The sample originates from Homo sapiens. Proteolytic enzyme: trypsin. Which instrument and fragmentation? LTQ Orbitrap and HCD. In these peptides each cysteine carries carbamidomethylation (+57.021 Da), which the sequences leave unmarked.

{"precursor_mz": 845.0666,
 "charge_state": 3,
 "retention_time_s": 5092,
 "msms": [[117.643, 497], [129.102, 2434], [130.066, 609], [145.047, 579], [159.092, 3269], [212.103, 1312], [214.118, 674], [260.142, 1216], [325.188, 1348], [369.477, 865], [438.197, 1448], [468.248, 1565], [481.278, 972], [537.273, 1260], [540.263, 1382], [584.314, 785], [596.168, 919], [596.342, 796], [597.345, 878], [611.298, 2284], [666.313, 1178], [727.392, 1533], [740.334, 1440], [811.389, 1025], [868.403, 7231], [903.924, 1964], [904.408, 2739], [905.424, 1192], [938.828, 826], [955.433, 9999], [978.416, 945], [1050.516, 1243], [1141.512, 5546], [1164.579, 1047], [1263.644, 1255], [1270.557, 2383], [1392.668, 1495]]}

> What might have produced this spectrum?
MKPNIE[Methyl]PPENVEWSGAEASMFR - probable, 85% or anything else - outside chance, 15%

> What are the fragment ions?
159.092: immonium W
212.103: int(PN)
214.118: int(NV)
260.142: b2
325.188: int(PNI)
438.197: int(PPEN)
468.248: int(PNIE[Methyl])
540.263: y4
584.314: b5
611.298: y5
666.313: int(PPENVE)
727.392: b6
740.334: y6
811.389: y7
868.403: y8
903.924: y16++
955.433: y9
1050.516: b9
1141.512: y10
1164.579: b10
1263.644: b11
1270.557: y11
1392.668: b12

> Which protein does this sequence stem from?
Histone-lysine N-methyltransferase EZH2 (EZH2, Q15910), residues 420 to 441.

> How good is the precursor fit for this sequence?
The m/z calculates to 845.0665, so the error is +0.1 ppm.

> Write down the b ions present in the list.
b2, b5, b6, b9, b10, b11 and b12.